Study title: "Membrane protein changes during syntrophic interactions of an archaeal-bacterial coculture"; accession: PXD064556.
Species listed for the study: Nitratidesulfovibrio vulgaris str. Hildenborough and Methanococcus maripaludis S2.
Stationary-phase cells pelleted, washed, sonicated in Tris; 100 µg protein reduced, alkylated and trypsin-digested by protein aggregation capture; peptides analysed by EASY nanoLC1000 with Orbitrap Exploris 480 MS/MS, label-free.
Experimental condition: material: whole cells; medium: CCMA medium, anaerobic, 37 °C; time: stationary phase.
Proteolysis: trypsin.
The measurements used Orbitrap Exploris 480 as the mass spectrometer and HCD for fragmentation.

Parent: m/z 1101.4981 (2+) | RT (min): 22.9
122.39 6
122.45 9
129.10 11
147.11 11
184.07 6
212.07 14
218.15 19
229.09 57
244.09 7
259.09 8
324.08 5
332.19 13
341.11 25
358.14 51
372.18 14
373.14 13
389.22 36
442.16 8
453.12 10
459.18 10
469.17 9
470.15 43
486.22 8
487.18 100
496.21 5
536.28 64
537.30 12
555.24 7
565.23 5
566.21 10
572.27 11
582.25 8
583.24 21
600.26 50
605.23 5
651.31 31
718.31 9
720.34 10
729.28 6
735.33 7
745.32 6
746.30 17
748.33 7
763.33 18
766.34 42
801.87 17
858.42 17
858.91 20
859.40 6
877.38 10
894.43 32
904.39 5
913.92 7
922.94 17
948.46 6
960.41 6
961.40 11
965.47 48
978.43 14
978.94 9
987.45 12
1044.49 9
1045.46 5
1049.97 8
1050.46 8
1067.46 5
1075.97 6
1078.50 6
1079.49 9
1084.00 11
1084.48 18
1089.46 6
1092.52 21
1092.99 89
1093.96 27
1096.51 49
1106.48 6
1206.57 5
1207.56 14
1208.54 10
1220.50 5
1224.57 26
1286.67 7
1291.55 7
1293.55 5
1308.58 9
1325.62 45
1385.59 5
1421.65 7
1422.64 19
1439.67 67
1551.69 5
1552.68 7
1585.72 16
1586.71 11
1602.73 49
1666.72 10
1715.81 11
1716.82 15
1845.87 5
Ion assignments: y1 +K 147.11, y2 +A 218.15, y3 +N 332.19, y4 +G 389.22, y5 +F 536.28, y6 +D 651.31, y7 +D 766.34, y8 +K 894.43, y9 +A 965.47, y10 +M 1096.51, y11 +Q 1224.57, y12 +T 1325.62, y13 +N 1439.67, y13++ 720.34, y14 +Y 1602.73, y14++ 801.87, y15 +L 1715.81, y15++ 858.42, y16++ +E 922.94, y17++ +E 987.45, b2 +NN 229.09, b3 +E 358.14, b4 +E 487.18, b5 +L 600.26, b6 +Y 763.33, b7 +N 877.38, b8 +T 978.43, b9 +Q 1106.48, b13 1551.69, b14 +D 1666.72, y1-H2O 129.10, y7-H2O 748.33, y9-NH3 948.46, y10-H2O 1078.50, y10-NH3 1079.49, y11-H2O 1206.57, y11-NH3 1207.56, y13-H2O 1421.65, y13-NH3 1422.64, y16-H2O++ 913.92, y17-NH3++ 978.94, b2-NH3 212.07, b3-NH3 341.11, b4-H2O 469.17, b4-NH3 470.15, b5-H2O 582.25, b5-NH3 583.24, b6-H2O 745.32, b6-NH3 746.30, b8-H2O 960.41, b8-NH3 961.40, b9-NH3 1089.46, b10-NH3 1220.50, a4 459.18, a5 572.27, a6 735.33, p-NH3++ 1092.99, internal NE 244.09, internal EE 259.09, internal EEL 372.18, internal NEE 373.14, internal NEEL 486.22, y15++ M+1 858.91, y15 M+1 1716.82
Rank 1: NNEELYNTQMAKDDFGNAK (secure)
Chemical formula: C92H140N26O35S
Calculated monoisotopic mass: 2200.9695 Da
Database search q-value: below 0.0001
Protein's organism: Methanococcus maripaludis
Order not shown by the fragments: none